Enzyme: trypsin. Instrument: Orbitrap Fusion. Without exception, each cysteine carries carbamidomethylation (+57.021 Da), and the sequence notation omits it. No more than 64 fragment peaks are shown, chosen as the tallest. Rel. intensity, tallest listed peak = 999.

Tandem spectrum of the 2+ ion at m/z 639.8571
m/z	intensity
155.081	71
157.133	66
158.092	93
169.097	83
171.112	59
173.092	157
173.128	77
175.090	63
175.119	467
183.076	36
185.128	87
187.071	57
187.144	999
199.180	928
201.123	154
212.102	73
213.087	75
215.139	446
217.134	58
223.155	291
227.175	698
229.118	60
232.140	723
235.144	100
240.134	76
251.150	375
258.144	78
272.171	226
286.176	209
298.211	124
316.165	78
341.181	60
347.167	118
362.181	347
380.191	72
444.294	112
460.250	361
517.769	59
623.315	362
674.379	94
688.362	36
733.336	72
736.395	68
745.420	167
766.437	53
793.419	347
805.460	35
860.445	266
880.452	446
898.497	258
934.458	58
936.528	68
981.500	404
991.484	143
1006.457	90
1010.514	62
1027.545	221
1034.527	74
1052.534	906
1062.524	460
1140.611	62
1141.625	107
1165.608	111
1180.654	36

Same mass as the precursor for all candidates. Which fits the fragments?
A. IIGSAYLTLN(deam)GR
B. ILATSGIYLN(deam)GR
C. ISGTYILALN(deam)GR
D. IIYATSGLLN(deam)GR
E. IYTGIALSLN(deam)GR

Choice B, ILATSGIYLN(deam)GR.

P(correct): 0.99
Interpreted peaks: {"int(AT-H2O)": 155.081, "int(LA-CO)": 157.133, "y1-NH3": 158.092, "int(GI)": 171.112, "int(AT)": 173.092, "y1": 175.119, "int(LA)": 185.128, "a2": 199.180, "int(LN(deam)-CO)": 201.123, "b2": 227.175, "int(LN(deam))": 229.118, "y2": 232.140, "int(SGI-H2O)": 240.134, "int(SGI)": 258.144, "int(LAT)": 286.176, "b3": 298.211, "y3": 347.167, "y4": 460.250, "y10-H2O++": 517.769, "y5": 623.315, "y6": 736.395, "y7": 793.419, "y8": 880.452, "y9": 981.500, "y10-H2O": 1034.527, "y10": 1052.534}